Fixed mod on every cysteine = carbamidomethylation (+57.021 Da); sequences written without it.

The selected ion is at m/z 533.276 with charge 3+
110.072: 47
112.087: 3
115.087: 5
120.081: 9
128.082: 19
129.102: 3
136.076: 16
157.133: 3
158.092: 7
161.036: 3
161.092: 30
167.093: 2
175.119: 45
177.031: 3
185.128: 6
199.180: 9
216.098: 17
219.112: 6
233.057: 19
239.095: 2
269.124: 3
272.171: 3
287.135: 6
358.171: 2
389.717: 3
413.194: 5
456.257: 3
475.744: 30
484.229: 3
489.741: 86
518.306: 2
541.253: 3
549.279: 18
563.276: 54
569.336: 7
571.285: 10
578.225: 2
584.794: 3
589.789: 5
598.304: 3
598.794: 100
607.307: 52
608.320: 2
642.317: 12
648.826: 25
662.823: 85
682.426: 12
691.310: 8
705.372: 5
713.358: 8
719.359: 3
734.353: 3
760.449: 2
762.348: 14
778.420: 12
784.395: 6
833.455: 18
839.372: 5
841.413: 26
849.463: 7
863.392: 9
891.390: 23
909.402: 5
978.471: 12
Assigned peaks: y2 +AA 161.09, y13^2 607.31, b4 456.26, b5 +D 571.29, b6 +A 642.32, b7 +A 713.36, b8 +A 784.40, b9 +G 841.41, b10 +H 978.47, b10^2 489.74, b11^2 +F 563.28, b12^2 +A 598.79, b13^2 +Q 662.82, b14^2 +I 719.36, y15-NH3^2 734.35, b12-H2O^2 589.79, internal IA-CO 157.13, internal IA 185.13, internal FA 219.11, internal AGHF 413.19, internal HFAQ 484.23, immonium H 110.07, immonium R-NH3 112.09, immonium F 120.08
Putative IDs:
#1 LRDADAAAGHFAQIAA (confidence 99%)
Modified residues: none; Matched intensity: 60%; From protein: Soluble lytic murein transglycosylase SdpA (sdpA, A0A0H3C7P1); Species: Caulobacter vibrioides; Order taken from the database: L1-D3

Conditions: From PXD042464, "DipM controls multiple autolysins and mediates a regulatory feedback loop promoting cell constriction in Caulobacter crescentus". The sample was sourced from Caulobacter vibrioides. Recorded for this sample: strain: NA1000 derivative; material: cells; extract: anti-FLAG co-immunoprecipitation after formaldehyde crosslinking. Peptides were generated by digestion with trypsin. MS instrument: Q Exactive Plus | fragmentation: HCD.